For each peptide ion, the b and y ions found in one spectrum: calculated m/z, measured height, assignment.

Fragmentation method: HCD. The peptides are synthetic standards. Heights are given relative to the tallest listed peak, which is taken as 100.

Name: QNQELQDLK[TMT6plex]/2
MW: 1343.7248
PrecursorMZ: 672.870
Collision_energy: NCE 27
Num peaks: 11
243.11 17 b2
376.28 100 y1
489.36 42 y2
500.21 14 b4
604.39 70 y3
613.29 14 b5
732.45 75 y4
741.35 10 b6
845.53 36 y5
974.57 31 y6
1102.63 13 y7

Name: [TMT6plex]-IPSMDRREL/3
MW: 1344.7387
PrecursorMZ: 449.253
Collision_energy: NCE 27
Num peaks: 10
132.10 5 y1
287.18 100 y4^2
343.25 33 b1
344.69 3 y5^2
417.25 5 y3
465.26 3 b6^2
502.25 21 y8^2
527.34 28 b3
607.83 2 b8^2
773.41 36 b5

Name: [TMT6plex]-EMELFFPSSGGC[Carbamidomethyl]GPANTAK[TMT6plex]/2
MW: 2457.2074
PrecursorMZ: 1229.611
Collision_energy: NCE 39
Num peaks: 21
359.21 31 b1
376.28 34 y1
447.31 20 y2
490.25 28 b2
548.36 16 y3
619.30 100 b3
662.40 14 y4
716.86 3 y13^2
732.38 88 b4
830.49 14 y6
879.45 84 b5
887.51 18 y7
1026.52 31 b6
1047.55 7 y8
1104.57 7 y9
1161.59 9 y10
1248.62 7 y11
1335.65 6 y12
1432.71 30 y13
1571.71 2 b12
1579.77 5 y14

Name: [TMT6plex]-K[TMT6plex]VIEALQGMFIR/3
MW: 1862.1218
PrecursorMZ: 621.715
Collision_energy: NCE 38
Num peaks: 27
175.12 55 y1
288.20 9 y2
294.22 36 b1^2
343.75 57 b2^2
400.29 43 b3^2
435.27 4 y3
464.82 72 b4^2
500.33 77 b5^2
556.88 38 b6^2
566.31 4 y4
587.43 13 b1
620.91 32 b7^2
623.33 34 y5
649.42 100 b8^2
686.50 6 b2
714.94 21 b9^2
751.39 30 y6
788.47 9 b10^2
845.01 9 b11^2
864.48 17 y7
928.62 6 b4
935.51 28 y8
999.66 6 b5
1064.56 26 y9
1112.74 4 b6
1177.64 15 y10
1276.71 9 y11

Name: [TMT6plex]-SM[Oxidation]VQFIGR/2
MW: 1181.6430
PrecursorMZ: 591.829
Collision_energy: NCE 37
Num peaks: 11
175.12 100 y1
232.14 15 y2
317.20 33 b1
345.22 11 y3
464.24 17 b2
492.29 11 y4
563.31 20 b3
620.35 15 y5
691.36 28 b4
719.42 31 y6
838.43 20 b5

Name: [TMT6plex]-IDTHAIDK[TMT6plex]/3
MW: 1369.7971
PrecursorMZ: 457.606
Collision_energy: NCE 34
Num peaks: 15
343.25 4 b1
348.70 100 b4^2
376.28 59 y1
384.22 41 b5^2
406.75 8 y5^2
440.76 3 b6^2
457.27 19 y6^2
458.28 85 b2
491.30 81 y2
498.27 5 b7^2
559.33 74 b3
604.39 76 y3
675.42 61 y4
696.39 10 b4
767.42 5 b5

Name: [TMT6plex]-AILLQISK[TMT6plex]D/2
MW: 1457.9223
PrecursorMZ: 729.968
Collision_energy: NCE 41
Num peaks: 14
301.21 84 b1
414.29 100 b2
491.30 15 y2
527.38 87 b3
578.33 55 y3
640.46 56 b4
691.42 37 y4
768.52 63 b5
819.48 29 y5
881.60 16 b6
932.56 31 y6
968.63 10 b7
1045.65 26 y7
1158.73 13 y8

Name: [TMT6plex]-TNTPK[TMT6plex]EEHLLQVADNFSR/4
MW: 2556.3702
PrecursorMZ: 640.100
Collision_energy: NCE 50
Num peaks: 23
175.12 45 y1
262.15 10 y2
331.22 24 b1
355.17 2 y6^2
409.22 7 y3
445.26 45 b2
465.93 11 b8^3
500.81 49 b5^2
523.26 56 y4
525.27 1 y9^2
546.31 36 b3
565.33 77 b6^2
629.86 100 b7^2
638.29 11 y5
643.36 2 b4
698.39 15 b8^2
709.33 25 y6
808.39 16 y7
936.45 9 y8
1049.54 8 y9
1129.66 3 b6
1162.62 2 y10
1258.70 2 b7